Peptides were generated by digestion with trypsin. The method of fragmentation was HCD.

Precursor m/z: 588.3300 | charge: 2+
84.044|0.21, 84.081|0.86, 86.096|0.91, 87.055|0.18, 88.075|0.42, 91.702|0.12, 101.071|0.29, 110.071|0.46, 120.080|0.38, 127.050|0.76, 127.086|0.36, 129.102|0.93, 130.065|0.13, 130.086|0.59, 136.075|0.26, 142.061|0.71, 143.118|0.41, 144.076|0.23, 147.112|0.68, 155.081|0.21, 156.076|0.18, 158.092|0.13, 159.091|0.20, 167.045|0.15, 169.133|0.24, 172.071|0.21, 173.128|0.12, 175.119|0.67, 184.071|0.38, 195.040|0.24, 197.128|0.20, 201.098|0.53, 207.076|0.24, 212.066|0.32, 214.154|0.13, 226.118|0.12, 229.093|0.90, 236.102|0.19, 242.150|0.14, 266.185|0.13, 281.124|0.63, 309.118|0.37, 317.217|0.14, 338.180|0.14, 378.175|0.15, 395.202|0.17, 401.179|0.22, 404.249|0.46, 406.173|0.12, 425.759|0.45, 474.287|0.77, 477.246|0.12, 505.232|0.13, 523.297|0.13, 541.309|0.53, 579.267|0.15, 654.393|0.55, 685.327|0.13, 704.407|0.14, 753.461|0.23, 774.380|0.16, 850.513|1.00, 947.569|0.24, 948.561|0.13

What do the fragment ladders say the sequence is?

Precursor m/z = 588.3300, charge = 2+, neutral mass = 1174.645 Da.

Reading the y ions from the C-terminus, with water plus a proton (19.018) as the start:
y1 147.112: +128.094 = K
y3 317.217: +170.105 = possibly A + V, or G + L/I
y4 404.249: +87.032 = S
y5 541.309: +137.060 = H
y6 654.393: +113.084 = L/I
y7 753.461: +99.068 = V
y8 850.513: +97.052 = P
y9 947.569: +97.056 = P
What is left from the last y ion to MH+: 228.08 = possibly M + P, or N + N

Reading from the N-terminal end, the b series starts at a proton (1.007):
b1 172.071: +171.064 = N with the terminal +57.02
b2 229.093: +57.022 = G

Sequence with mass gaps: (cam)-NGPPVLHS<170.105>K. L is written for L/I.

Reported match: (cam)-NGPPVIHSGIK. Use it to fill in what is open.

GI weighs 170.106, for the gap of 170.105.
The peptide's calculated mass is 1174.646 Da.

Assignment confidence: 0.85
Peaks accounted for: 850.513 = y8, 129.102 = y1-H2O, 86.096 = immonium L/I, 229.093 = b2, 84.081 = immonium K-NH3, 474.287 = y9^2, 147.112 = y1, 130.086 = y1-NH3, 654.393 = y6, 201.098 = a2, 541.309 = y5, 404.249 = y4, 110.071 = immonium H, 425.759 = y8^2, 309.118 = b3-NH3, 127.086 = internal GP-CO, 212.066 = b2-NH3, 169.133 = internal PV-CO, 947.569 = y9, 144.076 = a1, 753.461 = y7, 172.071 = b1, 155.081 = internal GP, 197.128 = internal PV, 87.055 = immonium N, 395.202 = internal IHSG, 317.217 = y3, 338.180 = internal IHS, 523.297 = y5-H2O, 406.173 = b4-NH3